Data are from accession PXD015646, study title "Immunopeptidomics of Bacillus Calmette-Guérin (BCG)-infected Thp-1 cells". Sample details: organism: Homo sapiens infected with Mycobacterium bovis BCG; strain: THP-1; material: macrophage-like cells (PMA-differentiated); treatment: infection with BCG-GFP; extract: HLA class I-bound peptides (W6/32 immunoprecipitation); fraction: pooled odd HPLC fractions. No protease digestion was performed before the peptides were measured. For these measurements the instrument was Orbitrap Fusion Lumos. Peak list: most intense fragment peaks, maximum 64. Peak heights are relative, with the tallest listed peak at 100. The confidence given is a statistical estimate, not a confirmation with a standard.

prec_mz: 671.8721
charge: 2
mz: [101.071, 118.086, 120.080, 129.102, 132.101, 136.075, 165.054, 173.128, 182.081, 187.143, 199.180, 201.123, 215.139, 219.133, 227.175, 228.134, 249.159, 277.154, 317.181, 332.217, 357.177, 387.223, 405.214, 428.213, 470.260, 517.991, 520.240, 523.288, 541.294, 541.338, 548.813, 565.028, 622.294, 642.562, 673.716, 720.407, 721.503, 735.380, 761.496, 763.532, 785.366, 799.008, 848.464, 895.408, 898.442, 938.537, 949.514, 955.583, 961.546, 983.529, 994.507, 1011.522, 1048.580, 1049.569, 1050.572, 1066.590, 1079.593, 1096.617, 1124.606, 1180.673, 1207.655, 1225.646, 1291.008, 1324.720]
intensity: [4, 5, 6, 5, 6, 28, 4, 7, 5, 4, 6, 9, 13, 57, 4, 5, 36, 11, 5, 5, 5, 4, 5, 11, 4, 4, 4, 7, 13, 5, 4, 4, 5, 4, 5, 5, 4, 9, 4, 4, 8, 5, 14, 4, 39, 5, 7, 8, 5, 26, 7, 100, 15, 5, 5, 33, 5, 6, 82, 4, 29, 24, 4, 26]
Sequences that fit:
#1 YLQDQHLLLTV, 99%
Mods: none
Molecular formula: C62H99N15O18
Monoisotopic mass: 1341.7293 Da
Error: +0.3 ppm
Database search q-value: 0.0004
Protein: Phosphatidylinositol 3,4,5-trisphosphate 5-phosphatase 2 (INPPL1, O15357)
Protein positions: 815-825
Order not fixed by the main ion series: Y1-L2, Q5-H6
Interpreted peaks: 101.071 immonium Q | 118.086 y1 | 136.075 immonium Y | 187.143 LT-28 internal | 199.180 LL-28 internal | 201.123 y2-18 | 215.139 LT internal | 219.133 y2 | 227.175 LL internal | 249.159 a2 | 277.154 b2 | 332.217 y3 | 357.177 LQD internal | 405.214 b3 | 520.240 b4 | 785.366 b6 | 898.442 b7 | 938.537 y8 | 983.529 a8 | 994.507 b8-17 | 1011.522 b8 | 1048.580 y9-18 | 1049.569 y9-17 | 1050.572 y9-17 isotope | 1066.590 y9 | 1096.617 a9 | 1124.606 b9 | 1207.655 b10-18 | 1225.646 b10